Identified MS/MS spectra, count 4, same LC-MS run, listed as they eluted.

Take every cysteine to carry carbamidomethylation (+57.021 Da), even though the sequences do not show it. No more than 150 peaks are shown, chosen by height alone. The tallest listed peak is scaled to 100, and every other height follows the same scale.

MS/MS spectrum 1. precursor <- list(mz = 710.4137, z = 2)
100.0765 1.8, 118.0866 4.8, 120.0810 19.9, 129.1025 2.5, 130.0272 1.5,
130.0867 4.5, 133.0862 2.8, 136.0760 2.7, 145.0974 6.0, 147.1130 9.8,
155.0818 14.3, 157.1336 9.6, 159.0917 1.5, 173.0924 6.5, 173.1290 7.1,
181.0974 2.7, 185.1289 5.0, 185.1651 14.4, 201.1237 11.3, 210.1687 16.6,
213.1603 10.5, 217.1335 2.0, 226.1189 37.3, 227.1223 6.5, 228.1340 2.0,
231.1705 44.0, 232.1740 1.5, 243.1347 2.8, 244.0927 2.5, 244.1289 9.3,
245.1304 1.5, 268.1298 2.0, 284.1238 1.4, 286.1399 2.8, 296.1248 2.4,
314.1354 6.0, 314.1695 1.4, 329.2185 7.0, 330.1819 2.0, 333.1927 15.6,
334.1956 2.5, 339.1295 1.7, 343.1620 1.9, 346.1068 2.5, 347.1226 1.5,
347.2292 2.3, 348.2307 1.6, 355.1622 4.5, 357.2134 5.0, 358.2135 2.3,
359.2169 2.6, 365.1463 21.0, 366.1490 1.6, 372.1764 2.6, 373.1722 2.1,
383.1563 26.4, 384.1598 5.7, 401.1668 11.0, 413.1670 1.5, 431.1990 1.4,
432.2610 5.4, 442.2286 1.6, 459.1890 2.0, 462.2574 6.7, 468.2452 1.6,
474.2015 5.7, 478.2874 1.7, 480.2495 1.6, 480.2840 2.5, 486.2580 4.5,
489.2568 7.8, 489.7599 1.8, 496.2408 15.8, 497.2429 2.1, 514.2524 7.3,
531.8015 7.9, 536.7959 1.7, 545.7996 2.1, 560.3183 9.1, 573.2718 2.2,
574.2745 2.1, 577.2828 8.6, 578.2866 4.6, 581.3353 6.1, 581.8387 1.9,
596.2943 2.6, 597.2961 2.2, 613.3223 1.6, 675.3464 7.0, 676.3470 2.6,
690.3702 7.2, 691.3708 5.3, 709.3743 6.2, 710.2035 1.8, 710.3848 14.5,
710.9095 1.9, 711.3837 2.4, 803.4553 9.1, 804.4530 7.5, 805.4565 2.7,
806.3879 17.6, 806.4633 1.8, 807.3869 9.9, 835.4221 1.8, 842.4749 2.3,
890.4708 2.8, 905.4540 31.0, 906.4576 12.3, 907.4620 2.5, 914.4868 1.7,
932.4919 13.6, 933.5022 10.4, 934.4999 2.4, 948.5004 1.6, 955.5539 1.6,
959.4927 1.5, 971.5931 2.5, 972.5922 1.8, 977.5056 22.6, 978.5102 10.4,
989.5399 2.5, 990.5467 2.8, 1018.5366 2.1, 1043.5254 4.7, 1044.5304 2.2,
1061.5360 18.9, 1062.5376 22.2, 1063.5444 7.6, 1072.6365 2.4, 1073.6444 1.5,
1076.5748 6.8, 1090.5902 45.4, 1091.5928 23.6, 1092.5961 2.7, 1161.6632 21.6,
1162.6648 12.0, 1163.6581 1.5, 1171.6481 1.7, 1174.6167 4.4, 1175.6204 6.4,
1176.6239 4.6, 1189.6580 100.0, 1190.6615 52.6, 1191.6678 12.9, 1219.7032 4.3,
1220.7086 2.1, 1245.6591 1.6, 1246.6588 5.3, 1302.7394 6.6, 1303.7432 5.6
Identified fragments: 118.09 is y1, 231.17 is y2, 971.59 is y9, 1072.64 is y10, 1219.70 is y11, 201.12 is b2, 977.51 is b9, 489.26 is b9 2+, 1090.59 is b10, 545.80 is b10 2+, 1189.66 is b11, 1302.74 is b12, 100.08 is y1-H2O, 213.16 is y2-H2O, 330.18 is b3-H2O, 959.49 is b9-H2O, 480.25 is b9-H2O 2+, 536.80 is b10-H2O 2+, 1171.65 is b11-H2O, 173.13 is a2, 1161.66 is a11, 286.14 is int(GDL), 120.08 is immonium F, 232.17 is y2 isotope, 489.76 is b9 2+ isotope, 972.59 is y9 isotope, 978.51 is b9 isotope, 1073.64 is y10 isotope, 1091.59 is b10 isotope, 1092.60 is b10 2nd isotope, 1162.66 is a11 isotope, 1163.66 is a11 2nd isotope, 1190.66 is b11 isotope, 1191.67 is b11 2nd isotope, 1220.71 is y11 isotope, 1303.74 is b12 isotope
Shortlist:
* LSFTSLRGDLVIV (prob. 0.98)
Chemical formula: C65H110N16O19
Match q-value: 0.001
Source protein: Chaperone protein ClpB 2 (clpB2, P74361)
Position in protein: 860-872
Organism: Synechocystis sp.
Likely interfering peptide: ATAIEELIDDSIK/2 at m/z 709.37, with 147.11 is y1, 173.09 is b2, 244.13 is b3, 347.23 is y3, 357.21 is b4, 462.26 is y4, 486.26 is b5, 577.28 is y5, 690.37 is y6, 803.46 is y7, 932.49 is y8, 1061.54 is y9, 1174.62 is y10, 1245.66 is y11

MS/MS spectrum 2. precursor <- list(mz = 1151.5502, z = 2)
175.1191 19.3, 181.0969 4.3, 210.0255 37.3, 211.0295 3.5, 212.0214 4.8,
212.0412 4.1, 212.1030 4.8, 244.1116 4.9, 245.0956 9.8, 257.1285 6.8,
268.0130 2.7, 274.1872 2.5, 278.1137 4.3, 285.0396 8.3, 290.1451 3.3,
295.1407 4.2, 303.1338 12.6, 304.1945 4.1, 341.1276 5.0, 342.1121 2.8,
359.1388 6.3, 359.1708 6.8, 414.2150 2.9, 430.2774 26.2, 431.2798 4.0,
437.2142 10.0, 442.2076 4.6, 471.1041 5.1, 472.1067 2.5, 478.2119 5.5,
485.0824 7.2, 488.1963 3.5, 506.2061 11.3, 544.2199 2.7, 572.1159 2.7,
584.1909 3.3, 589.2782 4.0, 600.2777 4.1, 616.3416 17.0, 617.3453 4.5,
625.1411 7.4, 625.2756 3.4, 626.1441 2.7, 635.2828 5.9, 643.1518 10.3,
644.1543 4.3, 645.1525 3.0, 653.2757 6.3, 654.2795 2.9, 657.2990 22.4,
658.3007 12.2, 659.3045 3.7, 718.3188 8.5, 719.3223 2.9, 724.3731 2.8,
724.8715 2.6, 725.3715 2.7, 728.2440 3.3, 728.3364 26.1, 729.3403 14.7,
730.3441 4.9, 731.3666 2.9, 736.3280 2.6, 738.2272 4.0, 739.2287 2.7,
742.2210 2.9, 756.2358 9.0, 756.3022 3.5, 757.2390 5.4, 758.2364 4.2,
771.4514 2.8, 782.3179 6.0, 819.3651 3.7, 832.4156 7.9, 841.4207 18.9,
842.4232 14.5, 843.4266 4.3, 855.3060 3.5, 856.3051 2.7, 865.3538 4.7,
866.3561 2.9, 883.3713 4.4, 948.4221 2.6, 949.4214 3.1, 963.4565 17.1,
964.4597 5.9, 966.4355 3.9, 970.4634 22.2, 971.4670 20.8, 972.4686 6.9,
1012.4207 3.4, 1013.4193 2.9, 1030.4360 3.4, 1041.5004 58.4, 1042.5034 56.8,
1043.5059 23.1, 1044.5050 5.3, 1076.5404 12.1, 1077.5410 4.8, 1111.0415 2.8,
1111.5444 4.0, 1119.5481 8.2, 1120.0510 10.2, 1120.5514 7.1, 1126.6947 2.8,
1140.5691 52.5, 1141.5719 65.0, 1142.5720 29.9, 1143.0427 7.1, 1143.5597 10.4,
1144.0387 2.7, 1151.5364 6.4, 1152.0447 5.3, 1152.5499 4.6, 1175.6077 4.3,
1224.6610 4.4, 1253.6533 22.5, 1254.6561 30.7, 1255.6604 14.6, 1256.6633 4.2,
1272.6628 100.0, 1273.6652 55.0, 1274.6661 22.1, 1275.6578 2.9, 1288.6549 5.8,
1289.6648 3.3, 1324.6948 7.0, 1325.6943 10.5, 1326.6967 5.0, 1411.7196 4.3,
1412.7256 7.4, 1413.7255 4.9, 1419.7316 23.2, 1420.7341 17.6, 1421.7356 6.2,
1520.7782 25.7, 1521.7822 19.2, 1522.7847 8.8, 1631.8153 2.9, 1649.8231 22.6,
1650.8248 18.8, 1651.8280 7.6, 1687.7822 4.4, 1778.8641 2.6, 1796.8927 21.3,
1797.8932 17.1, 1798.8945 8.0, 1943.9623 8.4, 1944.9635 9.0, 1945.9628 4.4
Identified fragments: 175.12 is y1, 274.19 is y2, 430.28 is y4, 616.34 is y6, 731.37 is y7, 832.42 is y8, 963.46 is y9, 1076.54 is y10, 1175.61 is y11, 1272.66 is y12, 1419.73 is y13, 1520.78 is y14, 1649.82 is y15, 1796.89 is y16, 1943.96 is y17, 245.10 is b2, 359.14 is b3, 506.21 is b4, 653.28 is b5, 782.32 is b6, 883.37 is b7, 1030.44 is b8, 1254.66 is y12-H2O, 1631.82 is y15-H2O, 1778.86 is y16-H2O, 181.10 is b2-CH4SO, 295.14 is b3-CH4SO, 341.13 is b3-H2O, 342.11 is b3-NH3, 442.21 is b4-CH4SO, 488.20 is b4-H2O, 589.28 is b5-CH4SO, 718.32 is b6-CH4SO, 819.37 is b7-CH4SO, 865.35 is b7-H2O, 966.44 is b8-CH4SO, 1012.42 is b8-H2O, 478.21 is a4, 1119.55 is parent-CH4SO 2+, 1143.04 is parent-NH3 2+, 212.10 is int(PN), 359.17 is int(PNF), 635.28 is int(PNFFE), 736.33 is int(PNFFET), 431.28 is y4 isotope, 617.35 is y6 isotope, 654.28 is b5 isotope, 719.32 is b6-CH4SO isotope, 866.36 is b7-H2O isotope, 964.46 is y9 isotope, 1013.42 is b8-H2O isotope, 1077.54 is y10 isotope, 1120.05 is parent-CH4SO 2+ isotope, 1120.55 is parent-CH4SO 2+ 2nd isotope, 1255.66 is y12-H2O isotope, 1256.66 is y12-H2O 2nd isotope, 1273.67 is y12 isotope, 1274.67 is y12 2nd isotope, 1420.73 is y13 isotope, 1421.74 is y13 2nd isotope, 1521.78 is y14 isotope, 1522.78 is y14 2nd isotope, 1650.82 is y15 isotope, 1651.83 is y15 2nd isotope, 1797.89 is y16 isotope, 1798.89 is y16 2nd isotope, 1944.96 is y17 isotope, 1945.96 is y17 2nd isotope
Shortlist:
* M[Oxidation]PNFFETFPVIMTDADGVVR (prob. 0.99)
Chemical formula: C104H156N24O31S2
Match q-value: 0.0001
Source protein: Photosystem II CP47 reaction center protein (psbB, P05429)
Position in protein: 359-378
Organism: Synechocystis sp.

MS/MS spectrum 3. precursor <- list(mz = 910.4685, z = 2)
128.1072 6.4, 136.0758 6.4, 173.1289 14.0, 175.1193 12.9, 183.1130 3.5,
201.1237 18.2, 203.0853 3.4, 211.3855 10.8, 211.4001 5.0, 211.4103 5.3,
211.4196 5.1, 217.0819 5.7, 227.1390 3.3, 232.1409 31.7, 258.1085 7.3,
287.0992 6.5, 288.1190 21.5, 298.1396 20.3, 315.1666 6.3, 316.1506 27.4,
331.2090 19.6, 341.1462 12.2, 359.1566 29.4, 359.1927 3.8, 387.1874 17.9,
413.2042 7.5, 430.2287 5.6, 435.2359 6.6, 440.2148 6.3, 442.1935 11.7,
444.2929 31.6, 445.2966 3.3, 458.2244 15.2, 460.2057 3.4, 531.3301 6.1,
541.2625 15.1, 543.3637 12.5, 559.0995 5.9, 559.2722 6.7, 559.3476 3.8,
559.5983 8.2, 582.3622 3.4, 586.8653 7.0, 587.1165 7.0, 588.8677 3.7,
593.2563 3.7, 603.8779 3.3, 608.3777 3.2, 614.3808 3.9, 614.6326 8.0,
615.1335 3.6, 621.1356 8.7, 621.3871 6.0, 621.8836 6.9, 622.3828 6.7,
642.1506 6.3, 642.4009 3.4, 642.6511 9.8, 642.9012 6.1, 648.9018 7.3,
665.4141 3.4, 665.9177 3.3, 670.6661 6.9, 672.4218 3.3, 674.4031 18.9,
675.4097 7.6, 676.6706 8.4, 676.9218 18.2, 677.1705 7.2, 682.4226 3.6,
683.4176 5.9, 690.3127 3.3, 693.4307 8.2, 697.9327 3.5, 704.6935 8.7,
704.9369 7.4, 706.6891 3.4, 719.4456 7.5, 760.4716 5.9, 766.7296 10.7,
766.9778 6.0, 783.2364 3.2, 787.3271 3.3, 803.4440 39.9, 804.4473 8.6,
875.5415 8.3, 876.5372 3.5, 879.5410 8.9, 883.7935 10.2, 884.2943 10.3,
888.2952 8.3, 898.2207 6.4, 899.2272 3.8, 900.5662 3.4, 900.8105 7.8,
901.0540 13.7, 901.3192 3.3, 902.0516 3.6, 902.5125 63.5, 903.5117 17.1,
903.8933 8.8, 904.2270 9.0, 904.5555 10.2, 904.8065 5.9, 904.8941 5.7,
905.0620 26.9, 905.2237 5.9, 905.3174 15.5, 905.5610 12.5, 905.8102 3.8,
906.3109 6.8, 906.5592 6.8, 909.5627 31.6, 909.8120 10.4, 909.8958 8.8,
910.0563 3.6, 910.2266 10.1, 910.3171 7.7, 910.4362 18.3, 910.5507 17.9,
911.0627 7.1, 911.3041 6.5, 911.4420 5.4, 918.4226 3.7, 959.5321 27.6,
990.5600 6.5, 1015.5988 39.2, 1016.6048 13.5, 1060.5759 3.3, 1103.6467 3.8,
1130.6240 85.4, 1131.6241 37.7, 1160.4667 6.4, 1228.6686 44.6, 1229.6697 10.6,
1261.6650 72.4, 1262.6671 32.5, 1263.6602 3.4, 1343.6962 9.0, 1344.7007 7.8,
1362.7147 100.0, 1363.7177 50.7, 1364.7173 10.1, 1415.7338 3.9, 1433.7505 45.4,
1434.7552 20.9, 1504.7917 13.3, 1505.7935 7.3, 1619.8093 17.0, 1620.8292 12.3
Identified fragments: 175.12 is y1, 232.14 is y2, 331.21 is y3, 444.29 is y4, 543.36 is y5, 674.40 is y6, 803.44 is y7, 902.51 is y8, 1015.60 is y9, 1130.62 is y10, 1261.67 is y11, 1362.71 is y12, 1433.75 is y13, 1504.79 is y14, 1619.81 is y15, 201.12 is b2, 316.15 is b3, 387.19 is b4, 458.22 is b5, 559.27 is b6, 690.31 is b7, 918.42 is b9, 1415.73 is y13-H2O, 183.11 is b2-H2O, 298.14 is b3-H2O, 440.21 is b5-H2O, 541.26 is b6-H2O, 787.33 is b8-H2O, 173.13 is a2, 359.19 is a4, 430.23 is a5, 217.08 is int(TD), 258.11 is int(DAA), 288.12 is int(TDA), 359.16 is int(TDAA), 445.30 is y4 isotope, 675.41 is y6 isotope, 804.45 is y7 isotope, 903.51 is y8 isotope, 1016.60 is y9 isotope, 1131.62 is y10 isotope, 1262.67 is y11 isotope, 1263.66 is y11 2nd isotope, 1363.72 is y12 isotope, 1364.72 is y12 2nd isotope, 1434.76 is y13 isotope, 1505.79 is y14 isotope
Shortlist:
* VTDAATMDIVEMVLVGR (prob. 0.99)
Chemical formula: C77H134N20O26S2
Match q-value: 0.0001
Source protein: Acetylglutamate kinase (argB, P73326)
Position in protein: 95-111
Organism: Synechocystis sp.

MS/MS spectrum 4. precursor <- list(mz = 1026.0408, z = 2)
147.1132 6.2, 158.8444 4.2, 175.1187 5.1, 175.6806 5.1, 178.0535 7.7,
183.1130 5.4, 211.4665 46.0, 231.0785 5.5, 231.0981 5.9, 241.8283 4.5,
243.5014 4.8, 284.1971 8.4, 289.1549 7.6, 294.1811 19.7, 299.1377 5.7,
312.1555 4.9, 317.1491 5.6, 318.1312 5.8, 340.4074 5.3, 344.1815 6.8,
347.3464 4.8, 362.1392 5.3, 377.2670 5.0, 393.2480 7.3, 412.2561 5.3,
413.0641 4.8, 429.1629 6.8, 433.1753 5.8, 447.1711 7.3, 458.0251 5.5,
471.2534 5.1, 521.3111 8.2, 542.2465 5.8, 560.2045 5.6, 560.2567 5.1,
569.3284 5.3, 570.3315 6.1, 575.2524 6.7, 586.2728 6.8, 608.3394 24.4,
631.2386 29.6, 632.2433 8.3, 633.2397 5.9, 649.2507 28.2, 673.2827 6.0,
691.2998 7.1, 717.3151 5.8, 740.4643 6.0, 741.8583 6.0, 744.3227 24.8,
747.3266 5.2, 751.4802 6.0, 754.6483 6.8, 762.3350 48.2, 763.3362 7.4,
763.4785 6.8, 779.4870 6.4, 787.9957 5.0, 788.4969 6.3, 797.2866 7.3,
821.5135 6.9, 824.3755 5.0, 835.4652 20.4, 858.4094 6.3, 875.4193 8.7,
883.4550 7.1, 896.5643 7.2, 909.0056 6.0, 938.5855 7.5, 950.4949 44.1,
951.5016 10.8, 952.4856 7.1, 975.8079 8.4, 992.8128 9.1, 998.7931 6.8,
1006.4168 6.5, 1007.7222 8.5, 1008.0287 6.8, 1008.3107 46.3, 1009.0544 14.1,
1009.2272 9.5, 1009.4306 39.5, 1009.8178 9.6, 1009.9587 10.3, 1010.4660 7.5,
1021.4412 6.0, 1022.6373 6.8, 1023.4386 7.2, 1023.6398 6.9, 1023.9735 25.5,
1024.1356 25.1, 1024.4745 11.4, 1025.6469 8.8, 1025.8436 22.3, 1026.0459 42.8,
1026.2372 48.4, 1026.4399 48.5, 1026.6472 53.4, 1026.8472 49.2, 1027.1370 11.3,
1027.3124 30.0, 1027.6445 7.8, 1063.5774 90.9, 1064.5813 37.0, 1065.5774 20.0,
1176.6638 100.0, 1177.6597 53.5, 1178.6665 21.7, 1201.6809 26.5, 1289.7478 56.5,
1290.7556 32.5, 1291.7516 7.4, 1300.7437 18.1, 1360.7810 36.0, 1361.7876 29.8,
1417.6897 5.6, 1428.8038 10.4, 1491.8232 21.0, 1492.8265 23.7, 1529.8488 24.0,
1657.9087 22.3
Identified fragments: 147.11 is y1, 294.18 is y2, 393.25 is y3, 521.31 is y4, 608.34 is y5, 835.47 is y7, 950.49 is y8, 1063.58 is y9, 1176.66 is y10, 1289.75 is y11, 1360.78 is y12, 1491.82 is y13, 560.26 is b5, 691.30 is b6, 762.34 is b7, 875.42 is b8, 183.11 is b2-H2O, 312.16 is b3-H2O, 542.25 is b5-H2O, 673.28 is b6-H2O, 744.32 is b7-H2O, 1026.05 is parent 2+, 231.10 is int(ET), 318.13 is int(SET), 362.14 is int(TEM), 433.18 is int(TEMA), 447.17 is int(SETE), 763.34 is b7 isotope, 951.50 is y8 isotope, 1064.58 is y9 isotope, 1065.58 is y9 2nd isotope, 1177.66 is y10 isotope, 1178.67 is y10 2nd isotope, 1290.76 is y11 isotope, 1291.75 is y11 2nd isotope, 1361.79 is y12 isotope, 1492.83 is y13 isotope
Shortlist:
* ISETEMAIILDNLSQVFK (prob. 0.99)
Chemical formula: C91H151N21O30S
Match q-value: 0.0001
Source protein: High-affinity branched-chain amino acid transport ATP-binding protein (livG, Q55614)
Position in protein: 270-287
Organism: Synechocystis sp.

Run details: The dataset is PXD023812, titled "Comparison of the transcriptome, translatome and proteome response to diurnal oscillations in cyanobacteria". Sampled organism(s): Synechocystis sp. PCC 6803 substr. GT-I. Sample details: strain: PCC 6803 substrain GT-I; material: cells; medium: BG-11; setting: turbidostat photobioreactor, artificial day-night light regime, 7% CO2. Enzymatic digestion was performed using trypsin. Spectra were acquired by HCD fragmentation; the instrument was Q Exactive HF.